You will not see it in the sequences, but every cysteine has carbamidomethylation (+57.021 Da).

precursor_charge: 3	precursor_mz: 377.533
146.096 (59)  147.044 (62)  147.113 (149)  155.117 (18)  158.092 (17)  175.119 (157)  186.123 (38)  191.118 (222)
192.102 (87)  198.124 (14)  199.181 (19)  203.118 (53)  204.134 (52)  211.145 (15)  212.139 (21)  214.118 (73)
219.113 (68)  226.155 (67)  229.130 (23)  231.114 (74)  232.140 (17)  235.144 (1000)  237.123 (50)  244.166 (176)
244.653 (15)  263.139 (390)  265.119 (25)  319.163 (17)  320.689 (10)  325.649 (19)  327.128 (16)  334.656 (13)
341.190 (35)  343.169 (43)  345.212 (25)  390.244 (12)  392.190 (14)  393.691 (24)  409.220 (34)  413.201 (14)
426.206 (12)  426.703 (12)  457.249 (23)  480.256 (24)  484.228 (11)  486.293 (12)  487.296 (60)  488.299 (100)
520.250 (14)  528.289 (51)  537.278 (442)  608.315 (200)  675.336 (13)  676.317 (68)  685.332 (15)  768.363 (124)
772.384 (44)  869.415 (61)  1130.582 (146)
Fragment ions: 244.166 (y2), 147.113 (y1), 1130.582 (parent), 768.363 (b7-H2O), 231.114 (b2), 226.155 (y2-H2O), 869.415 (b8-H2O), 146.096 (a1), 203.118 (a2), 772.384 (y7), 343.169 (b6++), 345.212 (y3), 393.691 (b7++), 685.332 (b6), 334.656 (b6-NH3++), 675.336 (y6), 484.228 (b9-NH3++)
Proposed sequence: [Delta:H(2)C(2)]-FGKPNDTTPK [fair]

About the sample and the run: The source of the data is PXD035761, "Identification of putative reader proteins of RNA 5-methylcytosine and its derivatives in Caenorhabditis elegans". Organism(s): Caenorhabditis elegans. RNA pulldown study to find proteins that read 5-methylcytosine (m5C) and its oxidised derivatives (hm5C, hm5Cm, f5C) in C. elegans. Biotinylated RNA baits carrying modified cytosines in single-strand, double-strand and loop contexts were incubated with whole-worm lysates from gravid adults, with beads-only and unmodified-C baits as controls, in biological triplicate. Recorded for this sample: material: whole worm lysate, RNA bait pulldown; time: gravid adult; medium: NGM plates with E. coli HB101. Proteins were subjected to digestion with trypsin. The instrument used was Q Exactive. These are deconvoluted peaks, so an ion of higher charge, the precursor included, can appear at its 1+ m/z.